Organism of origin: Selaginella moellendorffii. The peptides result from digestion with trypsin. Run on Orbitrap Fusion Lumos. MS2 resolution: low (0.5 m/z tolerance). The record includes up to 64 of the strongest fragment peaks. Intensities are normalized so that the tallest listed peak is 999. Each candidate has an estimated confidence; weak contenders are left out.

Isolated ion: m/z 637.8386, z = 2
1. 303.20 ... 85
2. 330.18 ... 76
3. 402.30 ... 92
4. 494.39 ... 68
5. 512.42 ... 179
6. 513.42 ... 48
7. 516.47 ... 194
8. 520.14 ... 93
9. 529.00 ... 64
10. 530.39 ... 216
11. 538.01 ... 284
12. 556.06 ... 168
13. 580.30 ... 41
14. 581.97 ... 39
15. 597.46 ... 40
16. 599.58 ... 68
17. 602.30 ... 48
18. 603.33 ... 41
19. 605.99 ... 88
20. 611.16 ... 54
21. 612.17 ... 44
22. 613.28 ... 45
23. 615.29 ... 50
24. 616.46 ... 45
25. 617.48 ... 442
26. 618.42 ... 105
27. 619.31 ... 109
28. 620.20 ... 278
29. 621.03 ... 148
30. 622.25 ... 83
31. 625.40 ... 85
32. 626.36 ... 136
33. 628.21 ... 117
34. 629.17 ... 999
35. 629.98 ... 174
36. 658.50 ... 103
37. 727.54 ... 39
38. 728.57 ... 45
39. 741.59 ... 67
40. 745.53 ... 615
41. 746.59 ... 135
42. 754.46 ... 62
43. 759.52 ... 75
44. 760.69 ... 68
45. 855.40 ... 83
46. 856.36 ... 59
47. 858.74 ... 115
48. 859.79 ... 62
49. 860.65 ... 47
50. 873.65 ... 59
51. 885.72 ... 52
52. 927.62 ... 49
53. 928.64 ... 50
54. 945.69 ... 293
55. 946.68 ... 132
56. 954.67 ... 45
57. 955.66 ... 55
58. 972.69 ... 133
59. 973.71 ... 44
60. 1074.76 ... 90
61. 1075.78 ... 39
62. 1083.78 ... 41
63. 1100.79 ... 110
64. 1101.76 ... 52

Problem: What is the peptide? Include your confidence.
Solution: SLESLQTNVQR (near certain)

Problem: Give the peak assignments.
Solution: 303.20 y2, 402.30 y3, 516.47 y4, 617.48 y5, 745.53 y6, 858.74 y7, 945.69 y8, 1074.76 y9, 538.01 y9^2+, 530.39 b5, 658.50 b6, 759.52 b7, 873.65 b8, 972.69 b9, 1100.79 b10, 599.58 y5-H2O, 727.54 y6-H2O, 728.57 y6-NH3, 927.62 y8-H2O, 928.64 y8-NH3, 512.42 b5-H2O, 741.59 b7-H2O, 954.67 b9-H2O, 955.66 b9-NH3, 1083.78 b10-NH3, 629.17 p-H2O^2+, 513.42 b5-H2O iso1, 618.42 y5 iso1, 746.59 y6 iso1, 859.79 y7 iso1, 946.68 y8 iso1, 973.71 b9 iso1, 1075.78 y9 iso1, 1101.76 b10 iso1

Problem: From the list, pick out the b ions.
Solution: b5, b6, b7, b8, b9 and b10.